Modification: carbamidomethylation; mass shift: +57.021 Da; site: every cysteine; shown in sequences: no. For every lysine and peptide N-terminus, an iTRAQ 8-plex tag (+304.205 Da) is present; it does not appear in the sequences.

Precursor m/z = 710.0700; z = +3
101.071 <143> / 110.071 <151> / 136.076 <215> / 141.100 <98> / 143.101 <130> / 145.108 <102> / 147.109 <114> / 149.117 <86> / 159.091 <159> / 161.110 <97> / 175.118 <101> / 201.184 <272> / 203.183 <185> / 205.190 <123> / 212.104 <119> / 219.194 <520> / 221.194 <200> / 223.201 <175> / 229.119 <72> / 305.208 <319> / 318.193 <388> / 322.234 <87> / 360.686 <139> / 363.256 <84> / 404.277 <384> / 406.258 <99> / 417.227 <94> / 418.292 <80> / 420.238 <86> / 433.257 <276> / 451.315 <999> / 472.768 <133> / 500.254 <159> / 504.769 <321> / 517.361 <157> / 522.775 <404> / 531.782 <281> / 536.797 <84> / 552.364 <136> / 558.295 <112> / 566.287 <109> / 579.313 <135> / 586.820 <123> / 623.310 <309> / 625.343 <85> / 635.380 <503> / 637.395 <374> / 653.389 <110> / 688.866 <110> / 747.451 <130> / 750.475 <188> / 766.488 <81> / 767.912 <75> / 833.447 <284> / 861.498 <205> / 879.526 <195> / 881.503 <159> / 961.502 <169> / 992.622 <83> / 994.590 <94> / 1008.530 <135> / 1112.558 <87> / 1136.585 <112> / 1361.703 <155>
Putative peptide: VLTENM[+15.9949]QLELWK - secure
Modified residues: oxidation on M6
Mass error: +1.0 ppm
Explained intensity: 29%
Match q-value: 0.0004
Neutral mass: 2127.188 Da
Marked peaks:
- Q immonium, 101.071
- W immonium, 159.091
- b1, 404.277
- y1, 451.315
- b2, 517.361
- y7-H2O(2+), 625.343
- y2, 637.395
- b4, 747.451
- y3, 750.475
- b5, 861.498
- y4, 879.526
- b6, 1008.530
- b7, 1136.585
- b9-NH3, 1361.703

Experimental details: Origin (species): Phaeodactylum tricornutum. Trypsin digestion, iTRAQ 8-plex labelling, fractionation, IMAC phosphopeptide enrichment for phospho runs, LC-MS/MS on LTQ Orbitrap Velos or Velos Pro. Digestion: trypsin. The mass spectrometer used for acquisition was LTQ Orbitrap Velos.